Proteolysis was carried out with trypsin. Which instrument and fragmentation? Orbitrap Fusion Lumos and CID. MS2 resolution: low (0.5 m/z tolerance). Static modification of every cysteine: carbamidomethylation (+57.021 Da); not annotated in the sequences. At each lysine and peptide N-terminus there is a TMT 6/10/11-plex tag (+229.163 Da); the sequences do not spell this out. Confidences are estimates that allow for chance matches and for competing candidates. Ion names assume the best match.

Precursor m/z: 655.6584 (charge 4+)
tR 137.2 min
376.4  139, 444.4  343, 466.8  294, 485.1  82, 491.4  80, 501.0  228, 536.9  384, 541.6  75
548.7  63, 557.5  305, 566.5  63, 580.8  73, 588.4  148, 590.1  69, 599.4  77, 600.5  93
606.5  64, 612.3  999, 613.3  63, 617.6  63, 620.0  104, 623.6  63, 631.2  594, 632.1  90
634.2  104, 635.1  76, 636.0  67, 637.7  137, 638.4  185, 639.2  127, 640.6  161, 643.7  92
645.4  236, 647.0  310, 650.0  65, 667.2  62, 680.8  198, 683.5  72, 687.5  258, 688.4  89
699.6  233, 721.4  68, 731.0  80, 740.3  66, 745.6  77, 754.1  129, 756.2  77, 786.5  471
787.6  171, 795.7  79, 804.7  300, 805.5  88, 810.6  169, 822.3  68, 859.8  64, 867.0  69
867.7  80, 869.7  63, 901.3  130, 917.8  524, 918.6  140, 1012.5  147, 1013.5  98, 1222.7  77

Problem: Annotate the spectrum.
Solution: y1 +K (376.4), y4++ +PGK (444.4), y5++ +L (501.0), y6++ +L (557.5), y7++ +F (631.2), y8++ +H (699.6), y9++ +L (756.2), y10++ +P (804.7), y10+++ (536.9), y12++ +PE (917.8), y13+++ +V (645.4), b4 (588.4), b5 +V (687.5), b6 +V (786.5), b8 +PE (1012.5), b10 +PL (1222.7), b11++ +H (680.8), b12++ +F (754.1), b13++ +L (810.6), b14++ +L (867.0), y12+++ or b10++ (612.3), b5 isotope (688.4), b6 isotope (787.6), b8 isotope (1013.5)

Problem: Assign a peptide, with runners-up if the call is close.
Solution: GTSIVVPEPLHFLLPGKK
Confidence: confident

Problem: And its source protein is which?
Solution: Ufm1-specific protease 2 (UFSP2, Q9NUQ7), residues 190 to 207.

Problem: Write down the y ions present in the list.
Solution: y1, y4, y5, y6, y7, y8, y9, y10, y12 and y13.